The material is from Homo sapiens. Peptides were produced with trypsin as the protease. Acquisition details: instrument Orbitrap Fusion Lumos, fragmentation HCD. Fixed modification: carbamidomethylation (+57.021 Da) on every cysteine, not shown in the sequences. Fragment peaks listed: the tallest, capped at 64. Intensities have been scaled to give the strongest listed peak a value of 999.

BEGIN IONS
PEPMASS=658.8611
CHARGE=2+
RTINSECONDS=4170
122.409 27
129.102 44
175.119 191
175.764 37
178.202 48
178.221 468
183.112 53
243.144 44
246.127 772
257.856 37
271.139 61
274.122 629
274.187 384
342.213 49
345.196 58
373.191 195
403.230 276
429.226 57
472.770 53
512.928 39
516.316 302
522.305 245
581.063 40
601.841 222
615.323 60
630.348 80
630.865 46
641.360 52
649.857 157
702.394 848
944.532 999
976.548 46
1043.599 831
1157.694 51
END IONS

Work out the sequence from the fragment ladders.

Charge 2+ and m/z 658.8611 put the neutral mass of the precursor at 1315.708 Da.

Start at 19.018 (water plus a proton) and follow the y series from the C-terminus:
y1 175.119: +156.101 = R
y2 274.187: +99.068 = V
y3 403.230: +129.043 = E
y4 516.316: +113.086 = L/I
y5 702.394: +186.078 = W
y 944.532: +242.138 = a gap that may be E + L/I, or K + N (this step gives no order)
y 1043.599: +99.067 = V
From the last y ion up to MH+: 273.12 = a gap that may be C(+57.02) + L/I, or S + W (this step gives no order)

Starting from a proton (1.007), the b series reads from the N-terminus:
b2 274.122: +273.115 = a gap that may be C(+57.02) + L/I, or S + W (this step gives no order)
b3 373.191: +99.069 = V

These singly charged ions give only part of the sequence: [273.115 Da]V[242.138 Da]WLEVR. L = Leu or Ile.

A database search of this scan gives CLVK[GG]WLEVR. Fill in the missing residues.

273.115: C[Carbamidomethyl]L, 273.115 by calculation
242.138: K[GG], 242.138 by calculation
Whole peptide: calculated 1315.707 Da, measured 1315.708.

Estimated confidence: high
Explained peaks: y1 175.119, a2 246.127, b2 274.122, y2 274.187, VK[GG] internal 342.213, a3 345.196, b3 373.191, y3 403.230, K[GG]W internal 429.226, y6 2+ 472.770, y4 516.316, y7 2+ 522.305, parent-H2O 2+ 649.857, y5 702.394, y6 944.532, y7 1043.599